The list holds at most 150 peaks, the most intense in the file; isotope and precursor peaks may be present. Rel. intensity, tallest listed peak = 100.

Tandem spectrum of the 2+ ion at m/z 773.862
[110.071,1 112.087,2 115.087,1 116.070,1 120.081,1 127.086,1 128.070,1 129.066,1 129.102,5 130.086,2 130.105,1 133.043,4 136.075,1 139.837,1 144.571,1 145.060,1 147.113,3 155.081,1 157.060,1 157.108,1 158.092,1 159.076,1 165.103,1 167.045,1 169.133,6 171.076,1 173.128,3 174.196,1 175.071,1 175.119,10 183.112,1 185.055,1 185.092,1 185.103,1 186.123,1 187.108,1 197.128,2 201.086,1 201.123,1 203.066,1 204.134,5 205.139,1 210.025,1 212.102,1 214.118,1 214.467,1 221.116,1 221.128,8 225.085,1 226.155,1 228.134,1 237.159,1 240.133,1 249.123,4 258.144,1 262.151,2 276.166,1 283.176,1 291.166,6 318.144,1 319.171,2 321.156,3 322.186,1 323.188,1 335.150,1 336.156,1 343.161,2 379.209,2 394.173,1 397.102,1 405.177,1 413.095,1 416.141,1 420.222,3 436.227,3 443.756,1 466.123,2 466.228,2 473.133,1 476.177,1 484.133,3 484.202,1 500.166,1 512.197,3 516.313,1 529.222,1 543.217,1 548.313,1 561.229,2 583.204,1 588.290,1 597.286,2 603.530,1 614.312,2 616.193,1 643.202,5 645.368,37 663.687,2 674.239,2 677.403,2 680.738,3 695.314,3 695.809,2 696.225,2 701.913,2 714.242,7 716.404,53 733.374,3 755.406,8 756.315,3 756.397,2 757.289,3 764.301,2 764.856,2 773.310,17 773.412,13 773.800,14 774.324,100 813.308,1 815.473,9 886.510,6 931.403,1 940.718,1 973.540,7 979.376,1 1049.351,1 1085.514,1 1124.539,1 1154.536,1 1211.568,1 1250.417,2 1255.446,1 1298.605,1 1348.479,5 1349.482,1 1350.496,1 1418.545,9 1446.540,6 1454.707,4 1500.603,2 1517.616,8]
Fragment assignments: y1 (175.12), y2 (262.15), y3 (319.17), y4 (420.22), y5 (548.31), y6 (645.37), y7 (716.40), y8 (815.47), y9 (886.51), y9 2+ (443.76), y10 (973.54), y11 (1124.54), y12 (1211.57), y13 (1298.61), b2 (249.12), b3 (336.16), y1-H2O (157.11), y1-NH3 (158.09), y12-H2O 2+ (597.29), b3-H2O (318.14), b4-H2O (405.18), b6-H2O (643.20), b7-H2O (714.24), b8-H2O (813.31), a2 (221.13), precursor-H2O 2+ (764.86), internal-GS (145.06), internal-SS-H2O (157.06), internal-SA (159.08), internal-SS (175.07), internal-PK (226.16), internal-SAV-H2O (240.13), internal-SAV (258.14), internal-SC[Trioxidation]SA (397.10), internal-SSC[Trioxidation]S (413.10), internal-FSSC[Trioxidation] (473.13), Imm-R-NH3 (112.09), Imm-F (120.08)
Candidate sequences:
- TFSSC[Trioxidation]SAVAPKTGSR, probability 0.90
PTMs: trioxidation on C5
Elemental formula: C62H103N19O25S
Explained intensity: 35%
Measured neutral mass: 1545.709 Da
Order not fixed by the main ion series: T1-F2

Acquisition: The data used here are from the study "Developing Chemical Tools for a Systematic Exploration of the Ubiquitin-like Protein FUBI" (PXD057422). Species: Homo sapiens. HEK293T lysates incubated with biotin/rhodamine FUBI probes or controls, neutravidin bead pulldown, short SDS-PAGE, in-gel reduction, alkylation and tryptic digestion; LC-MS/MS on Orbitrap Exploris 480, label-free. Sample conditions: strain: HEK293T; material: cell lysate pulldown; extract: neutravidin affinity pulldown. Protein digestion was performed with trypsin. Analysis was carried out on Orbitrap Exploris 480. Charge deconvolution was applied to those fragments whose charge was readable.